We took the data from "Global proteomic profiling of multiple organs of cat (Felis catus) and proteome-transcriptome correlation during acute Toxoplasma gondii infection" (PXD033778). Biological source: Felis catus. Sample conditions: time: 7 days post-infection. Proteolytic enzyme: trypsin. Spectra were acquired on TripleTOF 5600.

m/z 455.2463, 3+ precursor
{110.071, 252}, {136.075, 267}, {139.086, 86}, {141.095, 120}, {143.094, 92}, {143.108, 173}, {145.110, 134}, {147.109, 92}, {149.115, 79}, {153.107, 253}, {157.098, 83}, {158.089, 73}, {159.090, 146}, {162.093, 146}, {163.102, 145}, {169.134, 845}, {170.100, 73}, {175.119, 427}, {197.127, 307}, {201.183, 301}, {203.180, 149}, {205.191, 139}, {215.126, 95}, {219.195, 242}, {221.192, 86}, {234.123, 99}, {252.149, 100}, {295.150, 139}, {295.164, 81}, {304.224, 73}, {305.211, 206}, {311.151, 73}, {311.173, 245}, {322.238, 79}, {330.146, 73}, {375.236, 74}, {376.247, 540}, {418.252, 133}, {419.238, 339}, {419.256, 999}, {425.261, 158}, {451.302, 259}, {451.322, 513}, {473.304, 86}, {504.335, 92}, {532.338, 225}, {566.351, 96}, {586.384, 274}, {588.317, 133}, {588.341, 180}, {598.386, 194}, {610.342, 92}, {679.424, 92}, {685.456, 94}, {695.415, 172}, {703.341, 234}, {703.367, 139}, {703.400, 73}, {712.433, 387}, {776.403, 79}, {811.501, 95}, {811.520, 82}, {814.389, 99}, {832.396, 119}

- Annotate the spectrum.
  {"imm. H": 110.071, "imm. Y": 136.075, "y1-NH3": 158.089, "y1": 175.119, "y2-NH3": 295.150, "whole tag": 305.211, "b1": 419.256, "y3": 425.261, "b2": 532.338, "y4": 588.317, "y5": 703.341, "b4": 776.403, "y6-H2O": 814.389, "y6": 832.396}

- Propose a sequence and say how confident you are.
  (itraq8)-NIEDYIHR, 99%

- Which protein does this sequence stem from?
  RNA helicase (DDX23, A0ABI8AK05), residues 744 to 751.